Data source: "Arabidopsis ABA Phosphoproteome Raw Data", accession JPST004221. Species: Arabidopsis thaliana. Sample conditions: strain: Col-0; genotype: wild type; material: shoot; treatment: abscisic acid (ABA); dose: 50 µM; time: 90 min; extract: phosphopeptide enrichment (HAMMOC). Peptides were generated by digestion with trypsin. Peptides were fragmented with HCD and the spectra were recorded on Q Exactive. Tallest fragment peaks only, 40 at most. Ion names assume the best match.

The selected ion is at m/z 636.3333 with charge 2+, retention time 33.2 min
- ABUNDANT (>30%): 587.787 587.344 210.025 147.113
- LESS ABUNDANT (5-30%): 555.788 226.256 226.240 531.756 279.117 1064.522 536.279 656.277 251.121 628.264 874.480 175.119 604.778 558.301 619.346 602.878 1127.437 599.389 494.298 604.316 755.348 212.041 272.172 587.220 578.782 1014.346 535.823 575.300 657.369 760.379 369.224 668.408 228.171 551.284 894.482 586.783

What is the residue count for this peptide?
10 amino acid residues.

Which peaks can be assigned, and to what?
147.113: y1, 599.389: y5, 894.482: y7, 279.117: b2, 668.408: y6-H3PO4, 575.300: b5-H3PO4, 251.121: a2, 587.344: p-H3PO4²⁺

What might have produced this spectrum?
MFVKS(ph)PLNKK
Estimated confidence: 0.99
Alternatives: nothing close